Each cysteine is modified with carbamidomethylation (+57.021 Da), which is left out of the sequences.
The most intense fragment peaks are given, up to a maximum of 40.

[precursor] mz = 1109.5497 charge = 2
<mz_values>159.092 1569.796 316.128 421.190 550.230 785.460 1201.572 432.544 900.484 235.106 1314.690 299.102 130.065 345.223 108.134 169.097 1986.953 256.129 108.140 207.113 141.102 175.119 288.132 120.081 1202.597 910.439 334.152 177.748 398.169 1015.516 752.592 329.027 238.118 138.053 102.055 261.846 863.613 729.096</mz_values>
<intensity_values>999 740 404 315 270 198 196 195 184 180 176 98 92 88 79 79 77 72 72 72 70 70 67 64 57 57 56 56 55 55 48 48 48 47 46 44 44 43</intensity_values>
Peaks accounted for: 159.092 immonium W, 1569.796 y14, 316.128 int WE, 421.190 b3, 550.230 b4, 785.460 y7, 900.484 y8, 235.106 b2, 1314.690 y11, 345.223 y3, 169.097 int PA, 256.129 int PAS, 207.113 a2, 141.102 int PA-CO, 175.119 y1, 288.132 int WE-CO, 120.081 immonium F, 334.152 int FW, 1015.516 y9, 238.118 int PAS-H2O, 102.055 immonium E
Peptide: SFWEVPASIWDDINNVGLR
Conf.: confident, 99%
PTMs: none
Molecular formula: C102H148N26O30
Matched intensity: 76%
Bonds covered: 10 of 18
Protein: Dehydrogenase/reductase SDR family member 1 (Dhrs1, Q99L04)
Residues: 107-125
Species: Mus musculus
Measured neutral mass: 2217.085 Da
Stretches of unproven order: S1-F2, P6-S8, I9-W10, I13-V16, G17-L18

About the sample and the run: The origin of the sample is Mus musculus. Sample conditions: strain: C57BL/6J; material: hippocampus; time: 7 days after status epilepticus induction. The protease here was trypsin. Acquisition was done on Q Exactive.